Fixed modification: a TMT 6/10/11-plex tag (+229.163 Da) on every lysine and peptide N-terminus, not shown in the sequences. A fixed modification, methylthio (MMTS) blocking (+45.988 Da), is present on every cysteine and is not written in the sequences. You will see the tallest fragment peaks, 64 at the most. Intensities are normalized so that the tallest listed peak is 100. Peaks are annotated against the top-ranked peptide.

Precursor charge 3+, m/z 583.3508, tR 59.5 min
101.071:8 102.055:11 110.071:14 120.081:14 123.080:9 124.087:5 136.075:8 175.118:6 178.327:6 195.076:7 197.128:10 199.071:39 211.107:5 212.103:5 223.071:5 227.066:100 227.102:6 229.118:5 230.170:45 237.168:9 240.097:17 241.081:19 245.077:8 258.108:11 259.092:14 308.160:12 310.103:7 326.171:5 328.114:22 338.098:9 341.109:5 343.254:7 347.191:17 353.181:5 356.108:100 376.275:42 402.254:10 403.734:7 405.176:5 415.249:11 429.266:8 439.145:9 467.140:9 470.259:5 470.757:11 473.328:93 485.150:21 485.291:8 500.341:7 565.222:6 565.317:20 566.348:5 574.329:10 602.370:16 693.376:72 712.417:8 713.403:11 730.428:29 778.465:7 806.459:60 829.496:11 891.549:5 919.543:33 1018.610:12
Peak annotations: 376.275 [y1+] | 473.328 [y2+] | 237.168 [y2++] | 602.370 [y3+] | 730.428 [y4+] | 829.496 [y5+] | 415.249 [y5++] | 402.254 [b2+] | 565.317 [b3+] | 693.376 [b4+] | 806.459 [b5+] | 919.543 [b6+] | 1018.610 [b7+] | 712.417 [y4-H2O+] | 713.403 [y4-NH3+] | 778.465 [a5+] | 891.549 [a6+] | 470.259 [int(LVQE)] | 101.071 [imm Q] | 102.055 [imm E] | 136.075 [imm Y] | 230.170 [tag ion]
Putative peptide: TAYQLLVQEPK
Probability correct: 99%
Modified residues: only the fixed ones; Chemical formula: C75[13C]8H136N16[15N]2O22; Calculated mass: 1747.0286 Da; Intensity explained: 47%; Bond coverage: 9 of 10; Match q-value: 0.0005; Protein: non-specific serine/threonine protein kinase (Obscn, E9QQ96); Location: 783-793; Residues the ladder does not order: T1-A2

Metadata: Sample: Mus musculus. Sample conditions: strain: C57BL/6J; material: quadriceps muscle; extract: TiO2 phosphopeptide enrichment (acetyl-lysine flow-through); sex: female; mixed groups: young, aged, aged + Corylin, pooled reference. Protein digestion was performed with trypsin. Instrument of acquisition: Orbitrap Fusion Lumos.